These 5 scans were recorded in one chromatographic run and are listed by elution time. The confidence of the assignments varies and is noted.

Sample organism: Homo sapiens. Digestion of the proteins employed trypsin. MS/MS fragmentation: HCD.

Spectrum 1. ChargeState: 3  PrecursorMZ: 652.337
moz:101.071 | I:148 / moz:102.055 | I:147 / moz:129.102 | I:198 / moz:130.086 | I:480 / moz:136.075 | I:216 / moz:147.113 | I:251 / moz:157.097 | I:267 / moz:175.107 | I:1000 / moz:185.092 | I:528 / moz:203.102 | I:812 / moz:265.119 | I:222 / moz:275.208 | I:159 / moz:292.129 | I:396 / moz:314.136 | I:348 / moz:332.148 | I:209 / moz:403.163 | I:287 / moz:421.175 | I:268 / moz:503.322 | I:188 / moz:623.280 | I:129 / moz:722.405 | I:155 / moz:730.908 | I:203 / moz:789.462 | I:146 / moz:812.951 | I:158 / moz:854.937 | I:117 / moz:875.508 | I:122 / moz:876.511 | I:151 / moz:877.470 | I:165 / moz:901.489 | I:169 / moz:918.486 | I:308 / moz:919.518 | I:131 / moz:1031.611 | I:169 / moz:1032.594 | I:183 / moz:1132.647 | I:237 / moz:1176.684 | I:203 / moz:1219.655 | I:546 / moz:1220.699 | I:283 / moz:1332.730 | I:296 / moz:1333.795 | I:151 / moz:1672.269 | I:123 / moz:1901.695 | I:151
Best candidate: TTEYQLSTLEER[Deamidated]DIKK
ID confidence: near certain
Monoisotopic mass: 1953.9895 Da
Backbone bonds with an ion: 10 of 15
Species: Homo sapiens
Order taken from the database: S7-L9, E11-R12, D13-I14
What each peak is:
- imm. Q, 101.071
- imm. E, 102.055
- y1-18, 129.102
- y1-17, 130.086
- imm. Y, 136.075
- y1, 147.113
- a2, 175.107
- b2-18, 185.092
- b2, 203.102
- y2, 275.208
- internal YQ, 292.129
- b3-18, 314.136
- b3, 332.148
- internal EYQ-18, 403.163
- internal EYQ, 421.175
- y4, 503.322
- y12^2+, 730.908
- y6, 789.462
- y7, 918.486
- y10, 1219.655
- y11, 1332.730

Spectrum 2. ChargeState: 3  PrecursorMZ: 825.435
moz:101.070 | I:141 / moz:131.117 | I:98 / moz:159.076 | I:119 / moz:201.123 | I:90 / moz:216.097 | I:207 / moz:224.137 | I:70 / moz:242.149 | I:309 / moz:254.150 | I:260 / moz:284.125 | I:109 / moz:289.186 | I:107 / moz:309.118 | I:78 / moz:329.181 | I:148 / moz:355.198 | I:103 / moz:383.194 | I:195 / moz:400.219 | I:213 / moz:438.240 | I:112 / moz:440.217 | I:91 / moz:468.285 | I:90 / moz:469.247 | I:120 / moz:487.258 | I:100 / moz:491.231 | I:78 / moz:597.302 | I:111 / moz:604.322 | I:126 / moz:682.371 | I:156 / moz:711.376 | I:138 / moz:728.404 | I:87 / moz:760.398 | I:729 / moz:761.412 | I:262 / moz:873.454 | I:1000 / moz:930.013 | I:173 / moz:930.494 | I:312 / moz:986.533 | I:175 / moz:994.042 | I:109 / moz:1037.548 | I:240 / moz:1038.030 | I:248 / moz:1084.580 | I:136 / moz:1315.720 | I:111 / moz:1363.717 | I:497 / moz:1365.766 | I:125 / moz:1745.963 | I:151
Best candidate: ASLQSQLPEGVPQHQLPPQYQK with an M+1 precursor
ID confidence: very likely
Monoisotopic mass: 2472.2761 Da
Backbone bonds with an ion: 8 of 21
Species: Homo sapiens
Order taken from the database: A1-S2, L3-Q4, P8-V11, P12-L16, P17-Q19, Y20-K22
What each peak is:
- imm. Q, 101.070
- b2, 159.076
- internal QS, 216.097
- b3-18, 254.150
- internal PEG, 284.125
- b4-17, 383.194
- b4, 400.219
- y3, 438.240
- b5-18, 469.247
- b5, 487.258
- b6-18, 597.302
- internal PQHQL, 604.322
- y11^2+, 682.371
- b7-17, 711.376
- b7, 728.404
- y6, 760.398
- y15^2+, 873.454
- y16^2+, 930.013
- y17^2+, 994.042
- y18^2+, 1037.548
- y11, 1363.717

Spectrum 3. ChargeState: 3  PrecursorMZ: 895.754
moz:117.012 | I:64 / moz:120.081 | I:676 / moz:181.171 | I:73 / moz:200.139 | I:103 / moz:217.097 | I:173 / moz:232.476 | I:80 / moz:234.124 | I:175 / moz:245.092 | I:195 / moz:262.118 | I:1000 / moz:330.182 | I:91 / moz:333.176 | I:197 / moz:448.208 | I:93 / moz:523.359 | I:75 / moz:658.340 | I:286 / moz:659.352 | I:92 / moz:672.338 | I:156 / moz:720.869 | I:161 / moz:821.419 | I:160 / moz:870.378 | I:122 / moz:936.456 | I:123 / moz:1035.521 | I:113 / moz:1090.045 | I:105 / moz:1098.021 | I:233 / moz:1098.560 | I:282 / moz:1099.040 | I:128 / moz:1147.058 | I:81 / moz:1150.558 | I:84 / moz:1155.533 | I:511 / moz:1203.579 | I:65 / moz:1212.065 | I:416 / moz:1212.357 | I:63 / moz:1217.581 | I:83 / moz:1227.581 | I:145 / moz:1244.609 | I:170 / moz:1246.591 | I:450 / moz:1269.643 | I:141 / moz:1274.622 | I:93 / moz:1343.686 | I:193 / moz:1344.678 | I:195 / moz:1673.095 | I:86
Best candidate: FNIDGNNERPSPPPNVDYPLDGEK with an M+1 precursor
ID confidence: very likely
Monoisotopic mass: 2683.2514 Da
Backbone bonds with an ion: 7 of 23
Species: Homo sapiens
Order taken from the database: F1-N2, G5-P13, P14-Y18, P19-L20, G22-K24
What each peak is:
- imm. F, 120.081
- a2, 234.124
- b2-17, 245.092
- b2, 262.118
- y3, 333.176
- y4, 448.208
- y6, 658.340
- y20^2+, 1098.021
- y21^2+, 1155.533
- y22^2+, 1212.065
- y11, 1246.591

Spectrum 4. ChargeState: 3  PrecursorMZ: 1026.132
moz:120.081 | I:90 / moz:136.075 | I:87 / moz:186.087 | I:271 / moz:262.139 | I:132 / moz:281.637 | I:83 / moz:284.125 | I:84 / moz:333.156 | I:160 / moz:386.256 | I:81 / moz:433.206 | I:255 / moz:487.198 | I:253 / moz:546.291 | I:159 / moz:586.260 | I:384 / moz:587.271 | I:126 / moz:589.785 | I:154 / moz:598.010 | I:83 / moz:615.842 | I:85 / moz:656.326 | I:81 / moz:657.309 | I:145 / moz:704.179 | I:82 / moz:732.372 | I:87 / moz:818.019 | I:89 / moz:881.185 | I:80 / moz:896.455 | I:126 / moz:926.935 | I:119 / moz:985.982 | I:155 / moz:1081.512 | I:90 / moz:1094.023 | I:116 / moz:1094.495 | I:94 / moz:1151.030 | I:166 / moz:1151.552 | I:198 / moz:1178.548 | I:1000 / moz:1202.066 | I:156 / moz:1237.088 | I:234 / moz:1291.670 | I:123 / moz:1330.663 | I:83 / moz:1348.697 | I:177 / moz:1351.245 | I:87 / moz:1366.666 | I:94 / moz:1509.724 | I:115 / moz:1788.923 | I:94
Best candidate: QGFGNVATNTDGKN[Deamidated]YC[Carbamidomethyl]GLPGEYWLGNDK
ID confidence: toss-up
Not ruled out: QGFGNVATNTDGKNYC[Carbamidomethyl]GLPGEYWLGNDK with an M+1 precursor (long shot)
Species: Homo sapiens
What each peak is (best match):
- imm. F, 120.081
- imm. Y, 136.075
- b2, 186.087
- y2, 262.139
- internal PGE, 284.125
- b3, 333.156
- y4, 433.206
- b5-17, 487.198
- y5, 546.291
- b6-17, 586.260
- y10^2+, 589.785
- b7-18, 656.326
- b7-17, 657.309
- y6, 732.372
- y9, 1081.512
- y19^2+, 1094.495
- y10, 1178.548
- y12-18, 1330.663

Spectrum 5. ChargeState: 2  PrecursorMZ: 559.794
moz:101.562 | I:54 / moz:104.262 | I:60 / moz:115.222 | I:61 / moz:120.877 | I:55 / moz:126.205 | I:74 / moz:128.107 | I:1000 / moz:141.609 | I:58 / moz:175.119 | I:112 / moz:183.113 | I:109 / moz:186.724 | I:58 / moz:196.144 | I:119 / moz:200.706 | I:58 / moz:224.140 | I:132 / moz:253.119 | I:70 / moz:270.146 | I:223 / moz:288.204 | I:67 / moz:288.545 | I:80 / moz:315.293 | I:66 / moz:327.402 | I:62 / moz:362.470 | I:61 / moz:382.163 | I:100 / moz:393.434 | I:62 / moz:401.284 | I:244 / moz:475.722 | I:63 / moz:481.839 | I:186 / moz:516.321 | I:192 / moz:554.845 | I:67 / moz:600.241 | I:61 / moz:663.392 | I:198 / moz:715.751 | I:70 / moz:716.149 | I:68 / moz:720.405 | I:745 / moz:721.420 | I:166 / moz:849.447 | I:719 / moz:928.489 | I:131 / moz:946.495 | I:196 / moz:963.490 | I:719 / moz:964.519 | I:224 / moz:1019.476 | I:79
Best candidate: [Acetyl]-INEGFDLLR
ID confidence: near certain
Monoisotopic mass: 1117.5768 Da
Backbone bonds with an ion: 7 of 8
Species: Homo sapiens
Order taken from the database: G4-F5
What each peak is:
- a1, 128.107
- y1, 175.119
- b2-17, 253.119
- b2, 270.146
- y2, 288.204
- b3-17, 382.163
- y3, 401.284
- y4, 516.321
- y6, 720.405
- y7, 849.447
- y8, 963.490